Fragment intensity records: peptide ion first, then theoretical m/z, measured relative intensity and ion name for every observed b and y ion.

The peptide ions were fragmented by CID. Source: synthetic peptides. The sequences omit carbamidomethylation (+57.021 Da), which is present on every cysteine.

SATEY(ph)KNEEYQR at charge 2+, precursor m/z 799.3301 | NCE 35
303.178/8 [y2] 389.167/3 [b4] 437.671/3 [b7^2] 466.241/44 [y3] 483.736/3 [y7^2] 595.283/51 [y4] 605.250/45 [y8^2] 632.196/8 [b5] 669.772/15 [y9^2] 712.274/7 [b11^2]
720.296/100 [y10^2] 724.326/31 [y5] 755.814/6 [y11^2] 760.291/10 [b6] 838.369/71 [y6] 874.334/13 [b7] 966.464/51 [y7] 1003.377/23 [b8] 1132.419/23 [b9] 1209.494/30 [y8]
1295.483/7 [b10] 1338.536/7 [y9] 1423.541/8 [b11] 1439.584/2 [y10]

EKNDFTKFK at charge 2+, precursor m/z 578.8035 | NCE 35
244.111/20 [b4^2] 258.145/9 [b2] 294.181/39 [y2] 317.645/2 [b5^2] 335.700/2 [y5^2] 372.188/11 [b3] 393.213/2 [y6^2] 422.276/17 [y3] 432.217/13 [b7^2] 450.235/24 [y7^2]
487.215/33 [b4] 505.751/50 [b8^2] 514.282/96 [y8^2] 523.324/33 [y4] 634.283/7 [b5] 670.392/72 [y5] 735.331/9 [b6] 785.419/50 [y6] 863.426/24 [b7] 899.462/100 [y7]
1010.494/41 [b8] 1027.557/7 [y8]

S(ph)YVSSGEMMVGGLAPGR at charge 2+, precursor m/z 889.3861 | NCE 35
329.193/76 [y3] 331.069/3 [b2] 400.230/51 [y4] 430.137/20 [b3] 513.314/8 [y5] 517.169/5 [b4] 559.278/3 [y11^2] 570.336/25 [y6] 587.789/2 [y12^2] 604.201/3 [b5]
627.357/100 [y7] 631.305/1 [y13^2] 661.223/1 [b6] 724.355/12 [y15^2] 726.426/39 [y8] 790.266/4 [b7] 857.466/80 [y9] 921.306/2 [b8] 988.507/26 [y10] 1052.346/7 [b9]
1117.549/7 [y11] 1151.415/12 [b10] 1174.571/19 [y12] 1208.436/4 [b11] 1261.603/17 [y13] 1265.458/2 [b12] 1348.635/38 [y14] 1378.542/19 [b13] 1447.703/2 [y15] 1449.579/38 [b14]
1603.653/2 [b16]

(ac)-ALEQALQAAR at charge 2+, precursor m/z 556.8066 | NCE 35
175.119/60 [y1] 227.139/34 [b2] 246.156/49 [y2] 317.193/79 [y3] 356.182/30 [b3] 379.219/3 [y7^2] 443.741/11 [y8^2] 445.252/75 [y4] 484.240/37 [b4] 500.283/38 [y9^2]
629.373/30 [y6] 668.361/100 [b6] 757.432/38 [y7] 796.420/15 [b7] 867.457/70 [b8] 886.474/8 [y8] 938.494/82 [b9]

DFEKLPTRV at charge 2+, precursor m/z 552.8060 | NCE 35
236.648/2 [y4^2] 263.103/11 [b2] 357.237/8 [y6^2] 375.235/2 [y3] 392.145/10 [b3] 421.758/5 [y7^2] 472.288/100 [y4] 494.267/11 [b8^2] 495.293/32 [y8^2] 520.240/11 [b4]
585.372/60 [y5] 633.324/29 [b5] 713.467/27 [y6] 842.509/9 [y7]

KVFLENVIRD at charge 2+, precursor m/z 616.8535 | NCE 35
228.171/6 [b2] 290.146/10 [y2] 375.239/5 [b3] 403.230/12 [y3] 488.323/8 [b4] 502.298/7 [y4] 503.272/3 [y8^2] 550.335/44 [b9^2] 552.806/1 [y9^2] 731.409/2 [b6]
745.384/40 [y6] 830.477/6 [b7] 858.468/35 [y7] 943.561/8 [b8] 1005.536/100 [y8] 1104.605/44 [y9]

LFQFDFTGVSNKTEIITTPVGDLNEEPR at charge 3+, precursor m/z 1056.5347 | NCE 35
401.214/3 [y3] 563.280/6 [y10^2] 613.804/3 [y11^2] 644.300/4 [y5] 664.328/2 [y12^2] 720.870/1 [y13^2] 757.384/4 [y6] 777.412/1 [y14^2] 798.382/2 [b6] 807.894/6 [b14^2]
841.933/1 [y15^2] 864.436/15 [b15^2] 872.411/6 [y7] 899.430/5 [b7] 920.978/18 [b16^2] 929.432/14 [y8] 956.451/17 [b8] 971.501/14 [b17^2] 1013.526/56 [y18^2] 1022.025/17 [b18^2]
1028.501/3 [y9] 1120.086/4 [b20^2] 1125.553/100 [y10] 1135.087/2 [y21^2] 1142.552/1 [b10] 1148.597/2 [b21^2] 1185.611/1 [y22^2] 1226.601/16 [y11] 1262.652/3 [b23^2] 1319.674/1 [b24^2]
1327.649/15 [y12] 1384.690/9 [b12] 1390.193/1 [y25^2] 1440.733/4 [y13] 1448.716/9 [b26^2] 1614.780/2 [b14] 1727.864/3 [b15] 1840.948/2 [b16]

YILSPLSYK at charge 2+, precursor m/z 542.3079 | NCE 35
277.155/35 [b2] 390.239/7 [b3] 397.208/2 [y3] 460.776/1 [y8^2] 477.271/4 [b4] 607.345/8 [y5] 694.377/24 [y6] 807.461/100 [y7]

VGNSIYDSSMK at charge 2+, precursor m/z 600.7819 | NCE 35
271.140/6 [b3] 278.153/1 [y2] 358.172/7 [b4] 365.185/6 [y3] 365.657/1 [y6^2] 452.217/12 [y4] 471.256/13 [b5] 522.737/10 [y9^2] 551.248/2 [y10^2] 567.244/13 [y5]
634.320/2 [b6] 730.308/100 [y6] 749.346/5 [b7] 836.378/3 [b8] 843.392/26 [y7] 930.424/16 [y8] 1044.467/6 [y9] 1101.488/8 [y10]

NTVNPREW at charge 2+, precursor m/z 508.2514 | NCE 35
205.097/14 [y1] 216.098/34 [b2] 315.166/25 [b3] 400.706/7 [y6^2] 406.206/8 [b7^2] 429.209/20 [b4] 451.230/7 [y7^2] 490.241/29 [y3] 526.262/17 [b5] 587.294/51 [y4]
682.363/7 [b6] 701.337/100 [y5] 800.405/54 [y6] 811.406/15 [b7]

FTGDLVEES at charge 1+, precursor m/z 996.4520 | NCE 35
421.172/3 [b4] 534.256/5 [b5] 576.288/2 [y5] 633.324/19 [b6] 691.314/2 [y6] 748.336/6 [y7] 762.367/18 [b7] 849.384/1 [y8] 891.409/100 [b8]

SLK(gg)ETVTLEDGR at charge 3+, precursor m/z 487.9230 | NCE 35
175.119/2 [y1] 201.123/10 [b2] 232.140/9 [y2] 286.656/1 [b4^2] 295.151/13 [y5^2] 337.179/5 [b5^2] 345.674/54 [y6^2] 347.167/21 [y3] 386.714/16 [b6^2] 395.209/10 [y7^2]
437.237/18 [b7^2] 443.261/10 [b3] 445.733/4 [y8^2] 476.210/100 [y4] 493.779/2 [b8^2] 510.254/4 [y9^2] 558.301/12 [b9^2] 572.304/8 [b4] 589.294/29 [y5] 615.814/5 [b10^2]
631.323/82 [y10^2] 644.325/2 [b11^2] 673.352/9 [b5] 687.865/1 [y11^2] 690.342/34 [y6] 772.420/27 [b6] 873.468/7 [b7] 986.552/1 [b8]

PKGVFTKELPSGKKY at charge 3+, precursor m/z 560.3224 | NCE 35
182.081/3 [y1] 226.155/7 [b2] 283.176/1 [b3] 310.176/4 [y2] 340.192/8 [y6^2] 379.732/2 [b7^2] 382.245/3 [b4] 396.734/5 [y7^2] 438.271/2 [y3] 444.253/5 [b8^2]
461.256/2 [y8^2] 495.293/4 [y4] 500.795/32 [b9^2] 525.303/10 [y9^2] 529.313/5 [b5] 549.321/3 [b10^2] 575.827/2 [y10^2] 582.325/3 [y5] 592.837/2 [b11^2] 621.348/2 [b12^2]
630.361/4 [b6] 649.361/6 [y11^2] 679.377/37 [y6] 685.396/17 [b13^2] 698.895/4 [y12^2] 727.406/100 [y13^2] 749.443/20 [b14^2] 758.456/10 [b7] 791.454/14 [y14^2] 792.461/12 [y7]
887.499/4 [b8] 921.504/4 [y8] 1000.583/5 [b9]